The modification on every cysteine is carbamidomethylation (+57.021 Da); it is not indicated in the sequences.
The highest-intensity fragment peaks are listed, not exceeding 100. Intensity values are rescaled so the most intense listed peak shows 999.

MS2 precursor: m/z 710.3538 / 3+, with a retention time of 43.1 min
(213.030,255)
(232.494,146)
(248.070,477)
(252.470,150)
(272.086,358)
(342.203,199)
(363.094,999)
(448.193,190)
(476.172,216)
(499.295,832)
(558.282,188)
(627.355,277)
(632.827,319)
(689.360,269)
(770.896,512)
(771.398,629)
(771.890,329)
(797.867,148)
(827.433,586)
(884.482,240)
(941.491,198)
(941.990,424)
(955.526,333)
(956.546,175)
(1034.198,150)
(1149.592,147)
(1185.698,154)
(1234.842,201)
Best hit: SCDLLYLDGHNTLQPQVR
Assignment confidence: high
Modifications: only the fixed ones
Calculated mass: 2128.0371 Da
Precursor error: +1.1 ppm
Intensity explained: 68%
Backbone bonds with an ion: 10 of 17
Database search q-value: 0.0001
From protein: NOmpA Homolog (Drosophila nompA: no mechanoreceptor potential A) (noah-1, Q8T3B7)
Species: Caenorhabditis elegans
Interpreted peaks: 499.295: y4, 627.355: y5, 955.526: y8, 1149.592: y10, 632.827: y11(2+), 689.360: y12(2+), 770.896: y13(2+), 827.433: y14(2+), 941.491: y16(2+), 248.070: b2, 363.094: b3, 476.172: b4, 771.398: y13(2+) isotope, 941.990: y16(2+) isotope

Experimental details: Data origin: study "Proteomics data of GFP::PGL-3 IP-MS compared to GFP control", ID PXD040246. This one is from Caenorhabditis elegans. Sample conditions: material: embryos; treatment: heat stress (26 °C); extract: GFP-Trap immunoprecipitation. Enzyme used for proteolysis: trypsin. Which instrument and fragmentation? Orbitrap Exploris 480 and HCD.